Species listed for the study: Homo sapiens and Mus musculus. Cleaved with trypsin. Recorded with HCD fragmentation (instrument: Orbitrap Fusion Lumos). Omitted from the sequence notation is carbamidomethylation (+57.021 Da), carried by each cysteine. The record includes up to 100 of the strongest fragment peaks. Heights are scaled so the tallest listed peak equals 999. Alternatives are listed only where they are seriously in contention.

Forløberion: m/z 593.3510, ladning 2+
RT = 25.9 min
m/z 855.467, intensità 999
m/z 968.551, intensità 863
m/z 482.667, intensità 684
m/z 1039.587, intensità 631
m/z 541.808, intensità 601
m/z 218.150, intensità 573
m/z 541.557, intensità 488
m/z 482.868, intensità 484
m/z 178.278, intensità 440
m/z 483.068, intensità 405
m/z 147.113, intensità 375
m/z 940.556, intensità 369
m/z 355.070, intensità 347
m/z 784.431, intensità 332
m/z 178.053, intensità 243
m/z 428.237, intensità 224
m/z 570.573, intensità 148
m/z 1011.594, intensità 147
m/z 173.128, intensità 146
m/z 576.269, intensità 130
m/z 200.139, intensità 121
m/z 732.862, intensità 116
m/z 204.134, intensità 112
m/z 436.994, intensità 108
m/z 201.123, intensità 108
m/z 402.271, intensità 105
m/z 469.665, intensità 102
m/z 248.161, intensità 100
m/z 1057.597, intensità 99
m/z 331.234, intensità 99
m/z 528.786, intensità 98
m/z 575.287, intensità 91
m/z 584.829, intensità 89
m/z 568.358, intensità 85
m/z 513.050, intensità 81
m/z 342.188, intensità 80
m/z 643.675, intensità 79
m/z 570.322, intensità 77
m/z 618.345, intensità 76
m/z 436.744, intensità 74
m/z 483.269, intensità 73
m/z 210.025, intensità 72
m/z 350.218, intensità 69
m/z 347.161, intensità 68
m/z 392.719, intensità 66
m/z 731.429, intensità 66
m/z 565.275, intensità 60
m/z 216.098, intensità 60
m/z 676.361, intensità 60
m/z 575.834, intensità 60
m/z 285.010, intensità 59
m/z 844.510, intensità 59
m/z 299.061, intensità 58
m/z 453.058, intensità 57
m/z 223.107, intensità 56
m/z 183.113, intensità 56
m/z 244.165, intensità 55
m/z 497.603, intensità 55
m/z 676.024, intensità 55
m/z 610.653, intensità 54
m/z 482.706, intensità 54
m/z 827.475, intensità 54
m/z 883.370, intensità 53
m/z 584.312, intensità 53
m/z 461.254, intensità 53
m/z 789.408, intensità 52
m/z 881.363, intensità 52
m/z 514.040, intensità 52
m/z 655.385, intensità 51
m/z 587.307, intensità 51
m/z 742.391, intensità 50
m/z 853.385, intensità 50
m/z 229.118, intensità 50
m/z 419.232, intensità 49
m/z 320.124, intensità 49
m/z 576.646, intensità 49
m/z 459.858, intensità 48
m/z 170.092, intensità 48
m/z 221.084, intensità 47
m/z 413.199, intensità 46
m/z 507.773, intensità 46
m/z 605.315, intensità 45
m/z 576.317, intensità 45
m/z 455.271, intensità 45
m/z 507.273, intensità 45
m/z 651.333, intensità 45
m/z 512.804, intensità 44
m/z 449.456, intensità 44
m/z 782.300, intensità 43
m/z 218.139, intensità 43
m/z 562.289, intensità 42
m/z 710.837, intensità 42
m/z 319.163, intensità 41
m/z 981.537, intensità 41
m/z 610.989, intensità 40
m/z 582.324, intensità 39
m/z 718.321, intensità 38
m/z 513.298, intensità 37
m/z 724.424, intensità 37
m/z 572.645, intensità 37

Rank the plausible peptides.
ANRIISEAIAK
Estimated probability: 99%

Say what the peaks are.
- 147.113: y1
- 200.139: y2-H2O
- 201.123: y2-NH3
- 218.150: y2
- 331.234: y3
- 342.188: b3
- 392.719: b7²⁺
- 402.271: y4
- 419.232: b8-H2O²⁺
- 428.237: b8²⁺
- 455.271: b4
- 513.298: y5-H2O
- 568.358: b5
- 618.345: y6
- 655.385: b6
- 731.429: y7
- 784.431: b7
- 827.475: a8
- 844.510: y8
- 855.467: b8
- 940.556: a9
- 968.551: b9
- 1011.594: a10
- 1039.587: b10